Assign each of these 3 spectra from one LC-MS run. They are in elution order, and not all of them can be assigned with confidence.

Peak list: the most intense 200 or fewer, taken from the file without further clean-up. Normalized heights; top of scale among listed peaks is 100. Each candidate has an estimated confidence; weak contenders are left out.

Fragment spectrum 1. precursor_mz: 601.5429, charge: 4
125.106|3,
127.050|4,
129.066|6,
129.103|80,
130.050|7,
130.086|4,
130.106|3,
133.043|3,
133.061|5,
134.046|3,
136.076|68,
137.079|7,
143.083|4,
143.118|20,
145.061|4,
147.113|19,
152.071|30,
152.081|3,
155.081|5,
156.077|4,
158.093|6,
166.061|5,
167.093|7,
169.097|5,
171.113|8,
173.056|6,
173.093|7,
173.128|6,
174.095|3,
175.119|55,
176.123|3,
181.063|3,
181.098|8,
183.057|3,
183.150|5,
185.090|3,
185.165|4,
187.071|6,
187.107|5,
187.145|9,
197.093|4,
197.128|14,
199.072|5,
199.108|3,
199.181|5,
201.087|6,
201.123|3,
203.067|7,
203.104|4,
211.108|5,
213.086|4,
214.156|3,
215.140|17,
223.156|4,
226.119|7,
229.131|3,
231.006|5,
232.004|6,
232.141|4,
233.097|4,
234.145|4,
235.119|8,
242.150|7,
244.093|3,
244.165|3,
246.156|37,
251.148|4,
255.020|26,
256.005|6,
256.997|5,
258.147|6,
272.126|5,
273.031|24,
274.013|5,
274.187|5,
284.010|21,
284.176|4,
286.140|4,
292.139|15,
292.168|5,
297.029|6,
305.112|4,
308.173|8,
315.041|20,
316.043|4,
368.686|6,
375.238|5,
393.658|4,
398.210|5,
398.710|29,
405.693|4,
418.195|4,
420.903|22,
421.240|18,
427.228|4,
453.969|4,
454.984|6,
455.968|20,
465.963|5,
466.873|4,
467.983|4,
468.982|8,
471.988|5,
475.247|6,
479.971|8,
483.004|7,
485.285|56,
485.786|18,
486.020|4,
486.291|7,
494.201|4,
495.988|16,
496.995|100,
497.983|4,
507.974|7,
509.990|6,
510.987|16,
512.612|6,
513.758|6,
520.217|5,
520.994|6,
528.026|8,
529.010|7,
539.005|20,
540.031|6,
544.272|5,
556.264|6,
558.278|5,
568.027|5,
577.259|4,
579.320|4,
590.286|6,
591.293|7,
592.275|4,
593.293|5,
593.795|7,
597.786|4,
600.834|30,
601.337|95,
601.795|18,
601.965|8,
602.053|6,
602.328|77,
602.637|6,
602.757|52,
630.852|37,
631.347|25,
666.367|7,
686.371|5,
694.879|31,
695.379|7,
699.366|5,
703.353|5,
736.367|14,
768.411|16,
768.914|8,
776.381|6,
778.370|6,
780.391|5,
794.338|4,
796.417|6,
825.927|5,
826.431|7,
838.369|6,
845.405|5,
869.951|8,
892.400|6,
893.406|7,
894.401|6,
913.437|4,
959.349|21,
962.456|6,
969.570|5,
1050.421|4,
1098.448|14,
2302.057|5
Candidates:
- GDYKDSSDFGAPH[Carbamidomethyl]PQVQSVRR (possible)
Neutral mass: 2402.142 Da
Fragment assignments: 175.12 -> y1 +R; 485.29 -> y8^2+; 630.85 -> y10^2+ +PH[Carbamidomethyl]; 420.90 -> y10^3+; 666.37 -> y11^2+ +A; 694.88 -> y12^2+ +G; 768.41 -> y13^2+ +F; 512.61 -> y13^3+; 825.93 -> y14^2+ +D; 173.06 -> b2 +GD; 158.09 -> y1-NH3; 686.37 -> y12-NH3^2+; 145.06 -> a2; 226.12 -> internal-GAP; 418.20 -> internal-KDSS; 136.08 -> Y immonium; 137.08 -> Y immonium iso1; 176.12 -> y1 iso1; 421.24 -> y10^3+ iso1; 485.79 -> y8^2+ iso1; 486.29 -> y8^2+ iso2; 695.38 -> y12^2+ iso1; 768.91 -> y13^2+ iso1; 826.43 -> y14^2+ iso1

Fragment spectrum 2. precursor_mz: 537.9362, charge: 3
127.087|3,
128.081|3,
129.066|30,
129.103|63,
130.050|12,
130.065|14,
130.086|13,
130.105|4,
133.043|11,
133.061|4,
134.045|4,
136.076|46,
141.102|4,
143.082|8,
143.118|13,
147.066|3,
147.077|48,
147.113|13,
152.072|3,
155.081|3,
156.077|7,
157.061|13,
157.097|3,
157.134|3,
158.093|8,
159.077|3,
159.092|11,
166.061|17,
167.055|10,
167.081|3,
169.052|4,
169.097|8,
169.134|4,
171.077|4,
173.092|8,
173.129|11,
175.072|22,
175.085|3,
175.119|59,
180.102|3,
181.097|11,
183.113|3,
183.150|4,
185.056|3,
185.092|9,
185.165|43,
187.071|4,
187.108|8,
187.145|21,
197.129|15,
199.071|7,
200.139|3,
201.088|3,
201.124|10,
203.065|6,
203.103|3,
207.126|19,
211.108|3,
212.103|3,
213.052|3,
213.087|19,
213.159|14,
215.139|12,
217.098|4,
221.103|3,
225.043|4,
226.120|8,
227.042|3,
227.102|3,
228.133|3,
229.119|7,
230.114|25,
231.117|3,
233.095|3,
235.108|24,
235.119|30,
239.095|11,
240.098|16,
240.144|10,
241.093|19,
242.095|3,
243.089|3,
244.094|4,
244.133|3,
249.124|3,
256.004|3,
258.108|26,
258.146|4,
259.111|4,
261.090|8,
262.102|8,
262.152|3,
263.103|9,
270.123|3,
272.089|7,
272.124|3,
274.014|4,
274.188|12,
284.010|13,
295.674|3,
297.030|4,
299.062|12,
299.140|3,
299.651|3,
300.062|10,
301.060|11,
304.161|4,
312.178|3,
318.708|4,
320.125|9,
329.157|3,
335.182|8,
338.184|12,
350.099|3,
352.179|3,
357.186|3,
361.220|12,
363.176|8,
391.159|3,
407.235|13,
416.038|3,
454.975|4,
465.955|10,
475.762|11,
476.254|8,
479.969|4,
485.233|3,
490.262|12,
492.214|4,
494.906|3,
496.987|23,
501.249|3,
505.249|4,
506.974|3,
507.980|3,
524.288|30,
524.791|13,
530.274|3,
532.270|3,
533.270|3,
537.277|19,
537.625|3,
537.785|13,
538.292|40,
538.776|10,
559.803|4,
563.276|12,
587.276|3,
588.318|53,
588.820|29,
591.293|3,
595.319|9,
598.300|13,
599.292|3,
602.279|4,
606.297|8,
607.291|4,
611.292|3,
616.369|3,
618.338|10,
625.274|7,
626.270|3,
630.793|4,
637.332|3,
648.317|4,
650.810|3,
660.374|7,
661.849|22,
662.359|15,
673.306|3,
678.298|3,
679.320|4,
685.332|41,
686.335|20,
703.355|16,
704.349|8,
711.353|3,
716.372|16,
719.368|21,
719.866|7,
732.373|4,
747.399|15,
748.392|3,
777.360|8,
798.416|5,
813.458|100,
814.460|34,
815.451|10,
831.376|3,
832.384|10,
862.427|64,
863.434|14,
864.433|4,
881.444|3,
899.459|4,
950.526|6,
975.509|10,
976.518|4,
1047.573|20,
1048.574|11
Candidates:
- SSDFGAPHPQVQSVR (confident)
Precursor error: +4.1 ppm | From protein: Beta-crystallin B2 (CRYBB2, P43320) | Neutral mass: 1610.787 Da | Order not fixed by the main ion series: P9-Q12
Fragment assignments: 175.12 -> y1 +R; 274.19 -> y2 +V; 361.22 -> y3 +S; 813.46 -> y7; 407.24 -> y7^2+; 950.53 -> y8 +H; 475.76 -> y8^2+; 1047.57 -> y9 +P; 524.29 -> y9^2+; 559.80 -> y10^2+ +A; 588.32 -> y11^2+ +G; 661.85 -> y12^2+ +F; 719.37 -> y13^2+ +D; 175.07 -> b2 +SS; 158.09 -> y1-NH3; 157.06 -> b2-H2O; 272.09 -> b3-H2O; 147.08 -> a2; 262.10 -> a3; 226.12 -> internal-GAP; 320.13 -> internal-DFG; 363.18 -> internal-HPQ; 391.16 -> internal-DFGA; 524.79 -> y9^2+ iso1; 588.82 -> y11^2+ iso1; 719.87 -> y13^2+ iso1; 814.46 -> y7 iso1; 1048.57 -> y9 iso1

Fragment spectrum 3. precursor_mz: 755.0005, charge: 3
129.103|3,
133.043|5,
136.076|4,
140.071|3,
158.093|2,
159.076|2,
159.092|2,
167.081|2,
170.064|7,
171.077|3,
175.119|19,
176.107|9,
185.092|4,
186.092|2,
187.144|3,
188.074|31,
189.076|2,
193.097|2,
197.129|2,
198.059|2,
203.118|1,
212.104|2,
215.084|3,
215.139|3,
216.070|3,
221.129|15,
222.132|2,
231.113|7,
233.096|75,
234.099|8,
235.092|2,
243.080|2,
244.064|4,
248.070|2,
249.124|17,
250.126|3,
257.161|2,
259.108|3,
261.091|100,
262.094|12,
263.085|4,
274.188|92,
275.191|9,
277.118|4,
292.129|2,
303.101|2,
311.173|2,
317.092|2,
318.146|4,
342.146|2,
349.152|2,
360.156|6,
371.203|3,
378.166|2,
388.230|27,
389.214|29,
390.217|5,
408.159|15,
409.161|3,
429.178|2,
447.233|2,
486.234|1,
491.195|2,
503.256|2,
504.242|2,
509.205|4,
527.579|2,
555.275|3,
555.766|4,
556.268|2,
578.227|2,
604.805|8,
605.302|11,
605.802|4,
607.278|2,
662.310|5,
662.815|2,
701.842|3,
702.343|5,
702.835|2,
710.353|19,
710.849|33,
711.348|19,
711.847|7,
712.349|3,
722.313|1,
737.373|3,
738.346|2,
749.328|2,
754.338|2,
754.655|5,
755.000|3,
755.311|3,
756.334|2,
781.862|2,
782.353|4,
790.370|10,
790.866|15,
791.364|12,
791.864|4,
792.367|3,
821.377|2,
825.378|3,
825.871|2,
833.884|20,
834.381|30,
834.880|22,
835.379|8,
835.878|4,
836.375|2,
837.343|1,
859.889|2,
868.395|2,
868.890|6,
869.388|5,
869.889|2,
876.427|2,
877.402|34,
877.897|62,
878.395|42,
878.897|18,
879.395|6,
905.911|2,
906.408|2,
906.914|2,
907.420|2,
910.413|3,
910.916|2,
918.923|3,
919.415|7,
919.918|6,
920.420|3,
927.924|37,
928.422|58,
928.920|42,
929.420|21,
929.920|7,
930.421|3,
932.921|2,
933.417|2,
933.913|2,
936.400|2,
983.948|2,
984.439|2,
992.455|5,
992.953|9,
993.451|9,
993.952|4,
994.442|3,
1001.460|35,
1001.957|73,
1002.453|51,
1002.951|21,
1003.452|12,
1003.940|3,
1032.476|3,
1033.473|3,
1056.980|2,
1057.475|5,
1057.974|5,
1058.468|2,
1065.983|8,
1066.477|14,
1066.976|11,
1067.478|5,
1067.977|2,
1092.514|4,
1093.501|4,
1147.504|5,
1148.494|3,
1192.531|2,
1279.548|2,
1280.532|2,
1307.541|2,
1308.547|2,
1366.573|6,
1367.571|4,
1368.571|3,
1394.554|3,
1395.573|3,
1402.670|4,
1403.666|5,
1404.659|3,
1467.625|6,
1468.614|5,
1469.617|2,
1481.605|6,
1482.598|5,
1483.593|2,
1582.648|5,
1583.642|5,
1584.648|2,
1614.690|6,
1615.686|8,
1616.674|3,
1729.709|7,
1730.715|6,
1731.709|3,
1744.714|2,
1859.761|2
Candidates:
- MEFTSSC[Carbamidomethyl]PNVSERSFDN[Deamidated]VR (probable)
Precursor error: +5.1 ppm | From protein: Beta-crystallin A3 (CRYBA1, P05813) | Neutral mass: 2261.980 Da | Order not fixed by the main ion series: S11-R13, S14-F15
Fragment assignments: 175.12 -> y1 +R; 274.19 -> y2 +V; 389.21 -> y3 +N[Deamidated]; 504.24 -> y4 +D; 738.35 -> y6 +SF; 555.77 -> y9^2+ +SER; 605.30 -> y10^2+ +V; 662.31 -> y11^2+ +N; 710.85 -> y12^2+ +P; 790.87 -> y13^2+ +C[Carbamidomethyl]; 834.38 -> y14^2+ +S; 877.90 -> y15^2+ +S; 928.42 -> y16^2+ +T; 1001.96 -> y17^2+ +F; 1066.48 -> y18^2+ +E; 261.09 -> b2 +ME; 408.16 -> b3 +F; 509.21 -> b4 +T; 158.09 -> y1-NH3; 257.16 -> y2-NH3; 486.23 -> y4-H2O; 876.43 -> y7-H2O; 877.40 -> y7-NH3; 1092.51 -> y9-H2O; 1093.50 -> y9-NH3; 1402.67 -> y12-H2O; 1403.67 -> y12-NH3; 701.84 -> y12-H2O^2+; 702.34 -> y12-NH3^2+; 781.86 -> y13-H2O^2+; 782.35 -> y13-NH3^2+; 825.38 -> y14-H2O^2+; 868.89 -> y15-H2O^2+; 919.42 -> y16-H2O^2+; 992.95 -> y17-H2O^2+; 1057.48 -> y18-H2O^2+; 243.08 -> b2-H2O; 491.20 -> b4-H2O; 578.23 -> b5-H2O; 233.10 -> a2; 749.33 -> parent-NH3^3+; 755.00 -> parent^3+; 212.10 -> internal-PN; 221.13 -> internal-FT-CO; 231.11 -> internal-FT-H2O; 248.07 -> internal-SC[Carbamidomethyl]; 249.12 -> internal-FT; 259.11 -> internal-EF-H2O; 277.12 -> internal-EF; 311.17 -> internal-PNV; 360.16 -> internal-EFT-H2O; 378.17 -> internal-EFT; 133.04 -> C(cam) immonium; 222.13 -> internal-FT-CO iso1; 234.10 -> a2 iso1; 250.13 -> internal-FT iso1; 262.09 -> b2 iso1; 275.19 -> y2 iso1; 390.22 -> y3 iso1; 409.16 -> b3 iso1; 556.27 -> y9^2+ iso1; 605.80 -> y10^2+ iso1; 662.82 -> y11^2+ iso1; 711.35 -> y12^2+ iso1; 711.85 -> y12^2+ iso2; 712.35 -> y12^2+ iso3; 791.36 -> y13^2+ iso1; 791.86 -> y13^2+ iso2; 792.37 -> y13^2+ iso3; 834.88 -> y14^2+ iso1; 835.38 -> y14^2+ iso2; 835.88 -> y14^2+ iso3; 869.39 -> y15-H2O^2+ iso1; 869.89 -> y15-H2O^2+ iso2; 878.40 -> y15^2+ iso1; 878.90 -> y15^2+ iso2; 879.40 -> y15^2+ iso3; 919.92 -> y16-H2O^2+ iso1; 920.42 -> y16-H2O^2+ iso2; 928.92 -> y16^2+ iso1; 929.42 -> y16^2+ iso2; 929.92 -> y16^2+ iso3; 993.45 -> y17-H2O^2+ iso1; 993.95 -> y17-H2O^2+ iso2; 1002.45 -> y17^2+ iso1; 1002.95 -> y17^2+ iso2; 1003.45 -> y17^2+ iso3; 1057.97 -> y18-H2O^2+ iso1; 1058.47 -> y18-H2O^2+ iso2; 1066.98 -> y18^2+ iso1; 1067.48 -> y18^2+ iso2; 1067.98 -> y18^2+ iso3; 1404.66 -> y12-NH3 iso1

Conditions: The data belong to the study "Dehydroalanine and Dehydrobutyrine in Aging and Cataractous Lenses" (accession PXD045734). Organism(s): Homo sapiens. Lens regions homogenized and split into water-soluble, urea-soluble and urea-insoluble fractions; reduced, alkylated, trypsin-digested, STAGE-tip cleaned; nanoLC C18 90-min gradient, Q Exactive Plus, data-dependent HCD MS/MS. Conditions of this sample: material: lens fiber cells; extract: urea-insoluble fraction; lens region: outer nucleus. Enzyme used for proteolysis: trypsin. The experiment used HCD for fragmentation.